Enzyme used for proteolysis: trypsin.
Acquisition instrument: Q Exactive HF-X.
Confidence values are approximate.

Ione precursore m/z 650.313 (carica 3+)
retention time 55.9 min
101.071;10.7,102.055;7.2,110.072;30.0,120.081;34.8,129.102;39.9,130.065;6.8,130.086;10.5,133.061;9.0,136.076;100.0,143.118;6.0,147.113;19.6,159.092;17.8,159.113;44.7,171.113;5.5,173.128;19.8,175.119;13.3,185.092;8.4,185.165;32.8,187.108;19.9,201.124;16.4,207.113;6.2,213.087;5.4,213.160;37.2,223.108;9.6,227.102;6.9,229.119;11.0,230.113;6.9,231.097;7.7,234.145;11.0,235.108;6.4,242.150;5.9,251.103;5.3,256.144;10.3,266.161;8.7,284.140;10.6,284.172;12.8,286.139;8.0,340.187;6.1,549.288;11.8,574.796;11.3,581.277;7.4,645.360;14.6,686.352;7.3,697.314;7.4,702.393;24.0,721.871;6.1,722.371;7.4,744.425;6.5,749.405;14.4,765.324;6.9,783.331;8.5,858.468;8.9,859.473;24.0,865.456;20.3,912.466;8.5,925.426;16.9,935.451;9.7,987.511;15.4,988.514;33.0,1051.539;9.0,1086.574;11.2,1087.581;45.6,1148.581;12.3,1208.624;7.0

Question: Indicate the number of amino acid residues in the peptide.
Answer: 16 residues.

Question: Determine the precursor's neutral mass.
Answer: The calculation (m/z − 1.00728) × 3 returns 1947.917 Da.

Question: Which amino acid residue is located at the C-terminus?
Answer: Lysine, symbol K.

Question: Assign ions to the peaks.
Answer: 101.071: a1 | 110.072: imm(H) | 120.081: imm(F) | 129.102: y1-H2O | 130.086: y1-NH3 | 136.076: imm(Y) | 147.113: y1 | 159.092: imm(W) | 213.087: b2-NH3 | 230.113: b2 | 266.161: y2-H2O | 284.172: y2 | 574.796: y9^2+ | 702.393: y6 | 783.331: b7-H2O | 865.456: y7 | 1051.539: y8 | 1148.581: y9

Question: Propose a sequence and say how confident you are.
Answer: {"QTSYSFSPWYGFTIHK": 0.99}
Likely also present: VLVENVEDLIR, charge 2, m/z 649.87; its peaks: 175.119: y1 | 213.160: b2 | 645.360: y5 | 744.425: y6 | 858.468: y7 | 987.511: y8 | 1086.574: y9